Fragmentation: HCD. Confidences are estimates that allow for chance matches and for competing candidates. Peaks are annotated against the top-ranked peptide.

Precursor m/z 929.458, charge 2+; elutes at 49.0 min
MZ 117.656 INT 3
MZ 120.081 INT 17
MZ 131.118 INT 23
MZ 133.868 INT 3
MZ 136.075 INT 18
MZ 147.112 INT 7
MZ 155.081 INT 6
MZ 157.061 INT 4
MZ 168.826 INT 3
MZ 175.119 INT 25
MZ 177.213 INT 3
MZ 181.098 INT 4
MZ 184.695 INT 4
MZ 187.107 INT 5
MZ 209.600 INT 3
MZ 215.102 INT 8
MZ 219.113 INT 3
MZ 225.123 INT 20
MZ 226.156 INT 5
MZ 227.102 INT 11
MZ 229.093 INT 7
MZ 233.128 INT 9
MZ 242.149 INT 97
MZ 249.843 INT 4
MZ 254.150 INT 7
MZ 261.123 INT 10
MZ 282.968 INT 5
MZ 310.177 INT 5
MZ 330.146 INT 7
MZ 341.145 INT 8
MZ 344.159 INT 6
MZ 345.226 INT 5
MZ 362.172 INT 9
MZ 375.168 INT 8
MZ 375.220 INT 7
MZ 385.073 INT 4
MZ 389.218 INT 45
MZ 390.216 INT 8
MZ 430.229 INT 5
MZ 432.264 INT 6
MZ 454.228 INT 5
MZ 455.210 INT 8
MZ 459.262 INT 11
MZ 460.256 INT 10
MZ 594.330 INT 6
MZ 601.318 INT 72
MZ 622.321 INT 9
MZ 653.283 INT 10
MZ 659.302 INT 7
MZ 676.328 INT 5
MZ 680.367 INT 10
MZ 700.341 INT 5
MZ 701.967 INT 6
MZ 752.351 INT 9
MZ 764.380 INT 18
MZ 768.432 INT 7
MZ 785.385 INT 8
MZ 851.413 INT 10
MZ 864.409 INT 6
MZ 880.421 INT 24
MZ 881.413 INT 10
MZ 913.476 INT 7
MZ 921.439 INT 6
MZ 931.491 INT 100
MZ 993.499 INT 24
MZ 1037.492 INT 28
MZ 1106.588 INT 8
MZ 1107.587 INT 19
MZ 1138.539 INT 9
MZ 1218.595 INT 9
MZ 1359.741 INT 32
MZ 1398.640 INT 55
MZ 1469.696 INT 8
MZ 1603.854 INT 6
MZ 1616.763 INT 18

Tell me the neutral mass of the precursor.
Multiplying (m/z − 1.00728) by 2 gives a neutral mass of 1856.901 Da.

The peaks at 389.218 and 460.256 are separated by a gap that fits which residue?
The step is 71.038; alanine (A) has residue mass 71.037 and matches it.

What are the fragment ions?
{"147.11": "y1 +K", "375.22": "y3 +ID", "601.32": "y5 +PE", "764.38": "y6 +Y", "851.41": "y7 +S", "1037.49": "y8 +W", "1138.54": "y9 +T", "1469.70": "y12 +APY", "1616.76": "y13 +F", "242.15": "b2 +IQ", "389.22": "b3 +F", "460.26": "b4 +A", "864.41": "y14-17(2+)", "225.12": "b2-17", "219.11": "internal FA", "227.10": "internal PE", "233.13": "internal PY-28", "261.12": "internal PY", "344.16": "internal PYT-18", "362.17": "internal PYT", "375.17": "internal TWS", "455.21": "internal PEID", "120.08": "immonium F", "136.08": "immonium Y"}

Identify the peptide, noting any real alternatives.
IQFAPYTWSYPEIDK - 0.99

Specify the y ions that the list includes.
y1, y3, y5, y6, y7, y8, y9, y12 and y13.

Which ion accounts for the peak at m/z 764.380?
The identity of the m/z 764.380 peak is y6: the last 6 residues (YPEIDK), charge 1+.

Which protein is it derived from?
Tubulin-specific chaperone C (TBCC, Q15814), residues 287 to 301.